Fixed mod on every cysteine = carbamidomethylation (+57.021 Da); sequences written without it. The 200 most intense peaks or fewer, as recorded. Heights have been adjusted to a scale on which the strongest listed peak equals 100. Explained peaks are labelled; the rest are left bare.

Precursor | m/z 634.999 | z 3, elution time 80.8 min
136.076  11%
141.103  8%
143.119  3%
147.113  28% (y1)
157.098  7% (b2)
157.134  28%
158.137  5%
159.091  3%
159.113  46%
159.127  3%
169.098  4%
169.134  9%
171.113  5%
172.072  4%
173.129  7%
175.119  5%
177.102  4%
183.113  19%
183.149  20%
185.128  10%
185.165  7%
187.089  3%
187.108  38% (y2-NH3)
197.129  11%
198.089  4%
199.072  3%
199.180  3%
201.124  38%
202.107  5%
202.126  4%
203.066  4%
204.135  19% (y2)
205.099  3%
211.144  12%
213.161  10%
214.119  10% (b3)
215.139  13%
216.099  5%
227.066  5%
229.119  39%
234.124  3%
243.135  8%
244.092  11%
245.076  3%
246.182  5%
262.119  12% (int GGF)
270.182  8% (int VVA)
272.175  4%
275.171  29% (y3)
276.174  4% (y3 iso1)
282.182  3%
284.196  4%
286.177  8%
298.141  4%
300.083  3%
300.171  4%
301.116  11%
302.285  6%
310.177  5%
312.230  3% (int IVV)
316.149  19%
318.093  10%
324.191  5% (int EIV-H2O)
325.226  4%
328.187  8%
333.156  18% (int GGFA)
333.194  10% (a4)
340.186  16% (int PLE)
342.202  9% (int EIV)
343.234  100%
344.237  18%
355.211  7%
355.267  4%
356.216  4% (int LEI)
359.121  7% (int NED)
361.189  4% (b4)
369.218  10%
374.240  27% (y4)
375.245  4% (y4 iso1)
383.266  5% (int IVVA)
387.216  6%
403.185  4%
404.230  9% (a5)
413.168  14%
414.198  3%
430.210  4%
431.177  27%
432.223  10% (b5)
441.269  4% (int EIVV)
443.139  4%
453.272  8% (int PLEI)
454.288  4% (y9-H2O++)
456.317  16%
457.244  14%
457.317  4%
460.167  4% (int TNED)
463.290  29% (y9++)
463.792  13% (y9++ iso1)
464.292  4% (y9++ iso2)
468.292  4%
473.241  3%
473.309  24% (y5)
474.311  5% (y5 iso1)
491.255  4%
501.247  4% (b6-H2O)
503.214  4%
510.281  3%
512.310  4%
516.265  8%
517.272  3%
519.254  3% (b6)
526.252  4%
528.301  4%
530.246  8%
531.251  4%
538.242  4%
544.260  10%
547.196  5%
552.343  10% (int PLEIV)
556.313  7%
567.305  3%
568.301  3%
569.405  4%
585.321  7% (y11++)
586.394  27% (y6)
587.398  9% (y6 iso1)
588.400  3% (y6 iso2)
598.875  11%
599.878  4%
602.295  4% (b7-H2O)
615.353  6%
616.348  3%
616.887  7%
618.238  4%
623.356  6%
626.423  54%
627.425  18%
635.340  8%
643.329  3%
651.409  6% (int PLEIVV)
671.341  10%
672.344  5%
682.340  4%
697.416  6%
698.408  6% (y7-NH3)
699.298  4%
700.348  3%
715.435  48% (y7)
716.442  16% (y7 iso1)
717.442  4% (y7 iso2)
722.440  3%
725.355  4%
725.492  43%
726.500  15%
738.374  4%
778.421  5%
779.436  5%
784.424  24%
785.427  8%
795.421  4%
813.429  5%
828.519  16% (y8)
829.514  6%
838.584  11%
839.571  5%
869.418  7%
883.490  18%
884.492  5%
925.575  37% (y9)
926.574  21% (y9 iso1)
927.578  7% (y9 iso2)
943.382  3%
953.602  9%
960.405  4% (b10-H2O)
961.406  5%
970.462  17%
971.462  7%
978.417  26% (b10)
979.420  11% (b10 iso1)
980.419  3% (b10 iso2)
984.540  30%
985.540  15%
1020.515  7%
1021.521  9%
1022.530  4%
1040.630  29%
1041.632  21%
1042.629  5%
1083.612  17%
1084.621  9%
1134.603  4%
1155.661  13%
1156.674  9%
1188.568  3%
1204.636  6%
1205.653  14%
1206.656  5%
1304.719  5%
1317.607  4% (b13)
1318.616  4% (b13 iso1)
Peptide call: VGGFASTNEDPLEIVVAGK
Estimated probability: 99%
Also possible: none close
Modified residues: none
Chemical formula: C84H135N21O29
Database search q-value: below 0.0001
From protein: Uncharacterized protein (Esi_0016_0047, D7FLI3)
Residues: 28-46
Stretches of unproven order: V1-G2, T7-N8, E9-D10
Probably co-isolated: LDSDLVGLIPVK (2+), giving b2 229.119, y2 246.182, b3 316.149, y3 343.234, b4 431.177, y4 456.317, b5 544.260, y5 569.405, y6 626.423, b6 643.329, b7 700.348, y7 725.492, y9 953.602, y10 1040.630, y11 1155.661

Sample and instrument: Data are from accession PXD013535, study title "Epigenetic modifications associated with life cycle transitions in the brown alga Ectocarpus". The specimen is from Ectocarpus siliculosus. Conditions of this sample: strain: Ec32; material: histones from isolated nuclei; extract: acid-extracted histones, SDS-PAGE gel band, protease digest. Peptides were produced with trypsin as the protease. Instrument: Q Exactive HF-X (fragmentation by HCD).